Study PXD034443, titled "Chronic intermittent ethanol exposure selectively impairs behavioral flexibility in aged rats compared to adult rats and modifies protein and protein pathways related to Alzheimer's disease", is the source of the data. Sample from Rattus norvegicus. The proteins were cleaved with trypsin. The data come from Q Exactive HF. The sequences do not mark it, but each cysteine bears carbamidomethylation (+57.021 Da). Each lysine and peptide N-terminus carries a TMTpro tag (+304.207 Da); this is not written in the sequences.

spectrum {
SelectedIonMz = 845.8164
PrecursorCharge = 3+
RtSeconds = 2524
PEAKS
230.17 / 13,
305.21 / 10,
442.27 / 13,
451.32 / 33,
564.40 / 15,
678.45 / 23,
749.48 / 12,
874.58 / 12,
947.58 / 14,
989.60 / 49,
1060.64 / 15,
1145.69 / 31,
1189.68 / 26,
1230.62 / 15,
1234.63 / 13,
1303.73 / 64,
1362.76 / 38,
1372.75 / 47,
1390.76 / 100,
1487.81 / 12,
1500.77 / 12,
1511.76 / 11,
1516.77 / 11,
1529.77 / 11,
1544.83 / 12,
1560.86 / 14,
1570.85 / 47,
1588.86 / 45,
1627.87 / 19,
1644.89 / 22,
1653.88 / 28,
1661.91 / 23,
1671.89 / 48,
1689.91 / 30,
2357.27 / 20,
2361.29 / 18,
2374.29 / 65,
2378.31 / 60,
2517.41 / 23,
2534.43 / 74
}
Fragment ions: y1+ +K at 451.32, y2+ +L at 564.40, y3+ +N at 678.45, y4+ +A at 749.48, y6+ +TP at 947.58, y8+ +PT at 1145.69, b1+ +H at 442.27, b2+ +K at 874.58, b3+ +D at 989.60, b4+ +A at 1060.64, b5+ +E at 1189.68, b6+ +N at 1303.73, b7+ +S at 1390.76, b8+ +P at 1487.81, b9+ +T at 1588.86, b10+ +T at 1689.91, b7-H2O+ at 1372.75, b9-H2O+ at 1570.85, b10-H2O+ at 1671.89, a7+ at 1362.76, a9+ at 1560.86, a10+ at 1661.91, tag ion at 305.21
Sequences that fit:
  HKDAENSPTTPANLK (confident, 99%)
Modifications: only the fixed ones
Monoisotopic mass: 2534.4274 Da
Bonds covered: 14 of 14
Order not shown by the fragments: none